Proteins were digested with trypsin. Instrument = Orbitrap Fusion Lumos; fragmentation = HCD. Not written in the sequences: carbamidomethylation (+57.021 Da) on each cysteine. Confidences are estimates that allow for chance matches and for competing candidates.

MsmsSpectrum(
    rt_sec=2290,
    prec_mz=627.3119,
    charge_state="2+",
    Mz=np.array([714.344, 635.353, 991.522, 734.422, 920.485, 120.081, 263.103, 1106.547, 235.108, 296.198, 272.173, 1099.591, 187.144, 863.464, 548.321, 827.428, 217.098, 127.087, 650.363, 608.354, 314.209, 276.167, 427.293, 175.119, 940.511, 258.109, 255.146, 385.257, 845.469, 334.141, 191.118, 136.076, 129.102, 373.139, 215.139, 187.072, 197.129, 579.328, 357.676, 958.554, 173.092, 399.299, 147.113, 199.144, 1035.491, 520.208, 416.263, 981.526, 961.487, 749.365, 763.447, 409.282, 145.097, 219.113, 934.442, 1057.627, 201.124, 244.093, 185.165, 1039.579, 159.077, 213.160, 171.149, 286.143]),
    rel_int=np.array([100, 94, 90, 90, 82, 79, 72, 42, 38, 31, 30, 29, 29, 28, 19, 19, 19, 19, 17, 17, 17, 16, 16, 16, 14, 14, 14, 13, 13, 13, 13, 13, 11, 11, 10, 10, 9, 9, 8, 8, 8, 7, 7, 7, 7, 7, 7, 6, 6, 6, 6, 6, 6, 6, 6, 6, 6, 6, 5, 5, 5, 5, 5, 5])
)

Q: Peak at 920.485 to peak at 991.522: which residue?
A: The spacing comes out at 71.037. That corresponds to alanine (A), residue mass 71.037.

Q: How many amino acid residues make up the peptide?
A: The peptide has 11 residues.

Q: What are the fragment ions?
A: 120.081 = immonium F, 136.076 = immonium Y, 159.077 = internal DA-28, 175.119 = y1, 187.072 = internal DA, 235.108 = a2, 244.093 = internal DAG, 255.146 = y2-17, 258.109 = internal AGE, 263.103 = b2, 272.173 = y2, 286.143 = internal GEV, 334.141 = b3, 373.139 = internal DAGE, 385.257 = y3, 520.208 = b5, 548.321 = y4, 635.353 = y5, 734.422 = y6, 863.464 = y7, 920.485 = y8, 991.522 = y9, 1106.547 = y10

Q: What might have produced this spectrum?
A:
* FDAGEVSYLPR (confidence 0.99)